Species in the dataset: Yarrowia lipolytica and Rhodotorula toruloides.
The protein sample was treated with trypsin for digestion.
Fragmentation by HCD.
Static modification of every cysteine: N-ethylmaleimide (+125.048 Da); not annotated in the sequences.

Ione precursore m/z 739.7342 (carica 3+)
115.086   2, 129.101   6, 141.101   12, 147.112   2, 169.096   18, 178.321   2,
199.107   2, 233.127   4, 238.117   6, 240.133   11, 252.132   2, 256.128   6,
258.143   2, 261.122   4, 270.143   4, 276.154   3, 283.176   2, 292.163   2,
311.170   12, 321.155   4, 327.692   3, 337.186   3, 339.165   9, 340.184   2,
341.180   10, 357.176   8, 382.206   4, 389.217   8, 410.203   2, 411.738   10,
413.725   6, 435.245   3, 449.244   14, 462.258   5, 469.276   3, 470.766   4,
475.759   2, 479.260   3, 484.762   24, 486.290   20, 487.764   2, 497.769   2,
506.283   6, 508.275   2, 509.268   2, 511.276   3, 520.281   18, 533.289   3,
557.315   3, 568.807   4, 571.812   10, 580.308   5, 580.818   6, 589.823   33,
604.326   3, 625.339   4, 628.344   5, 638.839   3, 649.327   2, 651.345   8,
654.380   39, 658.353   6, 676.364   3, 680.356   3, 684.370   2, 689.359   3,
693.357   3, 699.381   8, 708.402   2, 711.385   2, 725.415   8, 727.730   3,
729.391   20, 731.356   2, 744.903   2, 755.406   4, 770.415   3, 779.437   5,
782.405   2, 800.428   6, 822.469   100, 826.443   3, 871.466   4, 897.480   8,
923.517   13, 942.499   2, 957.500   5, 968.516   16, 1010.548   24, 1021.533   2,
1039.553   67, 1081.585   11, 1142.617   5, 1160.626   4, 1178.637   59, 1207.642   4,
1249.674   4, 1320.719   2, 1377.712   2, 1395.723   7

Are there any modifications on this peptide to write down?
Negative.

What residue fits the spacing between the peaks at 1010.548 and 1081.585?
Taking the difference yields 71.037, in agreement with alanine (A), residue mass 71.037.

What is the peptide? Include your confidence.
PYKPTAAPAAAPASTPAPAPIEK
Confidence in the match: near certain

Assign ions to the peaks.
822.47 = y8; 1039.55 = b11; 1178.64 = y12; 654.38 = y6; 589.82 = y12++; 1010.55 = y10; 484.76 = b10++; 729.39 = b7; 486.29 = y4; 520.28 = b11++; 169.10 = internal AP; 968.52 = b10; 449.24 = b9++; 923.52 = y9; 311.17 = internal AAPA; 141.10 = internal AP-CO; 240.13 = internal AAP; 1081.59 = y11; 411.74 = y8++; 341.18 = internal PTAA; 389.22 = b3; 897.48 = b9; 725.42 = y7; 357.18 = internal PAST; 1395.72 = b15; 238.12 = internal PAS-H2O; 256.13 = internal PAS; 580.82 = y12-H2O++; 658.35 = b6; 129.10 = y1-H2O; 413.73 = b8++; 462.26 = y9++; 1249.67 = y13; 261.12 = b2; 233.13 = a2; 568.81 = b12++; 625.34 = y13++; 270.14 = internal PTA; 1207.64 = b13; 1160.63 = y12-H2O; 689.36 = b15-H2O++; 479.26 = internal PAAAPA; 826.44 = b8; 337.19 = internal PAPA; 604.33 = b13++; 327.69 = y6++; 511.28 = b11-H2O++; 638.84 = b14-H2O++; 276.15 = y2; 475.76 = b10-H2O++; 199.11 = internal PT; 252.13 = internal PTA-H2O; 711.39 = b7-H2O; 744.90 = y16++; 1021.53 = b11-H2O; 340.18 = internal PIE; 508.28 = internal PAPIE; 782.41 = b17++; 1377.71 = b15-H2O; 258.14 = y2-H2O; 509.27 = internal PTAAPA; 292.16 = internal YK; 1320.72 = y14; 147.11 = y1